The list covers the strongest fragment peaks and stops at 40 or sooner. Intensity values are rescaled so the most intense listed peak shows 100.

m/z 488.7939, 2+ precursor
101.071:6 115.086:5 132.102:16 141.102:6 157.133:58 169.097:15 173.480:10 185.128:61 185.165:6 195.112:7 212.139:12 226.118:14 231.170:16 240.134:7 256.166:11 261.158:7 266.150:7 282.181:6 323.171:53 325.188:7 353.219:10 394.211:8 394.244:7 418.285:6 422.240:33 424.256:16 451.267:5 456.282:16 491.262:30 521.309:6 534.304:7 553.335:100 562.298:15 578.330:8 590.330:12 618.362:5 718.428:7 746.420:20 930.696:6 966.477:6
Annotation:
132.10 → y1
231.17 → y2
456.28 → y4
553.34 → y5
185.13 → b2
256.17 → b3
353.22 → b4
424.26 → b5
521.31 → b6
618.36 → b7
746.42 → b8
157.13 → a2
718.43 → a8
141.10 → internal AP-CO
169.10 → internal AP
195.11 → internal PP
226.12 → internal PQ
240.13 → internal APA
266.15 → internal PAP
282.18 → internal LAP
323.17 → internal PPQ
325.19 → internal PQV
394.21 → internal APPQ
422.24 → internal PPQV
491.26 → internal PAPPQ
590.33 → internal PAPPQV
101.07 → Q immonium
Interpretation: ALAPAPPQVL
Conf.: near certain, 99%
Molecular formula: C46H77N11O12 | Monoisotopic mass: 975.5753 Da | Mass error: -2.1 ppm | Matched intensity: 84% | Protein: Transcription factor p65 (RELA, Q04206) | Residues: 378-387 | Taxon: Homo sapiens

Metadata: Origin (species): Homo sapiens. Recorded for this sample: run type: fraction series; strain: SK-N-MC expressing HLA-A*02:01; material: cells; health: Ewing sarcoma; treatment: untreated; extract: HLA class I peptides (bb7.2 immunoprecipitation); fraction: 9. Undigested sample; no protease applied. Recorded on Orbitrap Fusion.